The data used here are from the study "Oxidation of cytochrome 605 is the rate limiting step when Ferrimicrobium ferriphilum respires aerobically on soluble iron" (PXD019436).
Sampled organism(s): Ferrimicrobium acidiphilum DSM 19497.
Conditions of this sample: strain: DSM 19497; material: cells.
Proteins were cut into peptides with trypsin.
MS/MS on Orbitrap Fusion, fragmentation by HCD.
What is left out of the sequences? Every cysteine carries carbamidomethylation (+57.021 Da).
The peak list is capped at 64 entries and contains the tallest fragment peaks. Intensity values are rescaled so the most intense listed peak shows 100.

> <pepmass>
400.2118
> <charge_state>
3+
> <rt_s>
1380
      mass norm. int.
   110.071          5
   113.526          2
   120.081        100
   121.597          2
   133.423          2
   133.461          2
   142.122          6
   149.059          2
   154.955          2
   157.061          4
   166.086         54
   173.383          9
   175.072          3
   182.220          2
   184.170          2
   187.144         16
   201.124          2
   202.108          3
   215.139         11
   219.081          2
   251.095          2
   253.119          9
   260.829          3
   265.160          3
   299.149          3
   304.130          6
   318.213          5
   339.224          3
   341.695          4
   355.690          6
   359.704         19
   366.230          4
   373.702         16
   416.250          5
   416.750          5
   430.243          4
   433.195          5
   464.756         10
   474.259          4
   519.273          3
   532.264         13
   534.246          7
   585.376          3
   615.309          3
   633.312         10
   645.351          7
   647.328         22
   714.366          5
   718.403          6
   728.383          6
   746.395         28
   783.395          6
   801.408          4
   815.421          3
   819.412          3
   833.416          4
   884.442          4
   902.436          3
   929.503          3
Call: ITTGHHVISSF (confidence 99%)
Modifications: none
Elemental formula: C54H83N15O16
Calculated mass: 1197.6142 Da
Precursor error: -0.5 ppm
Bonds covered: 6 of 10
Protein: Prolyl tripeptidyl peptidase (ptpA3, A0A0D8FQ80)
Taxon: Ferrimicrobium acidiphilum
Precursor neutral mass: 1197.614 Da
Peak identities:
120.081,immonium F
166.086,y1
746.395,b7
647.328,b6
373.702,b7²⁺
187.144,a2
215.139,b2
464.756,b9-H2O²⁺
253.119,y2
728.383,b7-H2O
718.403,a7
433.195,internal-TGHH
110.071,immonium H
157.061,internal-SS-H2O
430.243,b8²⁺
175.072,internal-SS
201.124,internal-IS